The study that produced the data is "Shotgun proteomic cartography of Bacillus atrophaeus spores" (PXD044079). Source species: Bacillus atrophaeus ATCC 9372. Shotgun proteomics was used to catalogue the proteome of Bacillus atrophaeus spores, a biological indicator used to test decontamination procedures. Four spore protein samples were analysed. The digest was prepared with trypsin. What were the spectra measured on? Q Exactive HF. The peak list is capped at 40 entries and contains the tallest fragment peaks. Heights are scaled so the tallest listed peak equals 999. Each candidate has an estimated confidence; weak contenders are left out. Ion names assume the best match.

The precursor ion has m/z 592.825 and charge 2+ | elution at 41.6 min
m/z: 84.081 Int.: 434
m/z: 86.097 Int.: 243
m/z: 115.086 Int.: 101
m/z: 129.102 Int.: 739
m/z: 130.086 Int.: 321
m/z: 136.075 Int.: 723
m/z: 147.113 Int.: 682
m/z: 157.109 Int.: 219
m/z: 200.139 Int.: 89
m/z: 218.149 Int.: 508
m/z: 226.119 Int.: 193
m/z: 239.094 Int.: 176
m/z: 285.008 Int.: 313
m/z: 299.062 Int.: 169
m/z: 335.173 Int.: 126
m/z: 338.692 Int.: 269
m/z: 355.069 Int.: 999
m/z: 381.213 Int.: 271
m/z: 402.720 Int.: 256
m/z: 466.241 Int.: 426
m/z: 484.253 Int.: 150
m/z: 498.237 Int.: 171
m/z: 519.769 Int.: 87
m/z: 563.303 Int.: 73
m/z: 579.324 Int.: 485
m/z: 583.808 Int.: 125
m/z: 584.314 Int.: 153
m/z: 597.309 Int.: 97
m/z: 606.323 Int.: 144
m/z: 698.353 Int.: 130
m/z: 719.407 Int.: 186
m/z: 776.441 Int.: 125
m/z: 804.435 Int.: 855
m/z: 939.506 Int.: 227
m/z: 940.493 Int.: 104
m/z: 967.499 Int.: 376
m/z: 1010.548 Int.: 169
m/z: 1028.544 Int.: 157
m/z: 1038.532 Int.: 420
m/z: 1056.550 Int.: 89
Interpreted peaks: y1 +K (147.113) | y2 +A (218.149) | y3 +Y (381.213) | y5 +PQ (606.323) | y6 +L (719.407) | y9 +PPD (1028.544) | b4 (466.241) | b5 +L (579.324) | b6²⁺ +P (338.692) | b7 +Q (804.435) | b7²⁺ (402.720) | b8 +Y (967.499) | b8²⁺ (484.253) | b9 +A (1038.532) | b9²⁺ (519.769) | y1-H2O (129.102) | y1-NH3 (130.086) | y2-H2O (200.139) | a7 (776.441) | a8 (939.506) | p-NH3²⁺ (584.314) | int. PQ (226.119) | imm(K-NH3) (84.081) | imm(L/I) (86.097) | imm(Y) (136.075)
Peptide call: RPPDLPQYAK
Confidence: 0.99
Modified residues: none
Formula: C54H85N15O15
Explained intensity: 74%
Bonds covered: 7 of 9
Protein: DJ-1/PfpI domain-containing protein (BATR1942_13410, A0ABM5M0R4)
Residues: 156-165
Measured neutral mass: 1183.635 Da